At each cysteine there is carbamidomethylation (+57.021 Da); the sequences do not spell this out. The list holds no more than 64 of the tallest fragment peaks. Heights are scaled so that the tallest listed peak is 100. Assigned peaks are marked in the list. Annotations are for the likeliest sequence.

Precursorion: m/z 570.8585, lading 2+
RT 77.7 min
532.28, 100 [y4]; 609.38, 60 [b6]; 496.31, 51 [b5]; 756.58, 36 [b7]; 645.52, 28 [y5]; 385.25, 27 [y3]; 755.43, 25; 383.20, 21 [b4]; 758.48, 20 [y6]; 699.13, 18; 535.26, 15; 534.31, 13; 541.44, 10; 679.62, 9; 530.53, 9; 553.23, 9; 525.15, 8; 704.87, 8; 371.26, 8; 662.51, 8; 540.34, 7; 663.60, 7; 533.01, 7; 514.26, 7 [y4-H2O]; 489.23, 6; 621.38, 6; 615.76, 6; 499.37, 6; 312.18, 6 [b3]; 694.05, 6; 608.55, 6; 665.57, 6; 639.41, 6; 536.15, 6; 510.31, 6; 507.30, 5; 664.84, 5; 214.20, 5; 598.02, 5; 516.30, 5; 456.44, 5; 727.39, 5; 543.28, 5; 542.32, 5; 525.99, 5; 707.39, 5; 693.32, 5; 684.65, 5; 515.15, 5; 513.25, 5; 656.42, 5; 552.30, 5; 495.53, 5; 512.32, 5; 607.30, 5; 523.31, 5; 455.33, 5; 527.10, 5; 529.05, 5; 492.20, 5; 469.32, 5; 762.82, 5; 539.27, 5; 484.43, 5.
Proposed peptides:
1. [Formyl]-GLLALLFPLR, high, 90%
Molecular formula: C56H93N13O12
Error: -3.7 ppm
Bonds covered: 5 of 9
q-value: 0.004

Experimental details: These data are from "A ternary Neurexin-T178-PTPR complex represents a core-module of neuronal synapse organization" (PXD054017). Organisms in this study: Mus musculus and Rattus norvegicus. Sample details: material: brain membrane fraction; treatment: affinity purification with anti-NRX1A; method: Orbitrap Elite, CID top10. Protein cleavage by trypsin. Precursor fragmentation: CID. Fragment m/z values are accurate only to about 0.5.